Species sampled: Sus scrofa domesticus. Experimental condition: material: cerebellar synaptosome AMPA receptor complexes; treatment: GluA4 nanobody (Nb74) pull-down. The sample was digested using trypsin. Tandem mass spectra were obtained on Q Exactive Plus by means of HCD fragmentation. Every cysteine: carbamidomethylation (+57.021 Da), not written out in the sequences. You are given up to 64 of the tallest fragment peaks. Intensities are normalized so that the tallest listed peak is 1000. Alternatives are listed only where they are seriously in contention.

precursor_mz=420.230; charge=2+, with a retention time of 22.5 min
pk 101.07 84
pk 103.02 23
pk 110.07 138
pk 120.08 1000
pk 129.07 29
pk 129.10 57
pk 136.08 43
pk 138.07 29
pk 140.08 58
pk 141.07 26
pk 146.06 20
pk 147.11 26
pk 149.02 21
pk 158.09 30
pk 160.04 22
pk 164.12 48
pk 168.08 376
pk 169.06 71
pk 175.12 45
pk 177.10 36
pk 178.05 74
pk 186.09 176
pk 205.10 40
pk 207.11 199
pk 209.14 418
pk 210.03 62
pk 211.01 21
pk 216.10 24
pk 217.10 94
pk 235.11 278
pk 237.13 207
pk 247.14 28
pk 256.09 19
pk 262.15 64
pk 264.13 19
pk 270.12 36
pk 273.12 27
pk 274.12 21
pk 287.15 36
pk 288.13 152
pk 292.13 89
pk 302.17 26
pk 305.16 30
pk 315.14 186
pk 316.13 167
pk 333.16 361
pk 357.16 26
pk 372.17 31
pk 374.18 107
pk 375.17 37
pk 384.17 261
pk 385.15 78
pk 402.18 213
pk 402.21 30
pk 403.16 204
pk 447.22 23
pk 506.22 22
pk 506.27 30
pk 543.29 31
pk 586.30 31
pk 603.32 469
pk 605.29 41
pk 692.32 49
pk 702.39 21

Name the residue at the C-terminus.
The residue is arginine (R).

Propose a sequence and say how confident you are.
HVPPSFR
ID confidence: 85%
Next best: something unlisted (prob. 15%)

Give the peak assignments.
  110.07 H immonium
  120.08 F immonium
  158.09 y1-NH3
  175.12 y1
  209.14 a2
  237.13 b2
  302.17 y5++
  305.16 y2-NH3
  506.27 y4
  586.30 y5-NH3
  603.32 y5
  702.39 y6

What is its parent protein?
Gamma-aminobutyric acid type B receptor subunit 2 (GABBR2, A0A4X1TWZ4), residues 929 to 935; number of other genes with the same peptide: 3.

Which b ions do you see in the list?
b2.

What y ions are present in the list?
y1, y4, y5 and y6.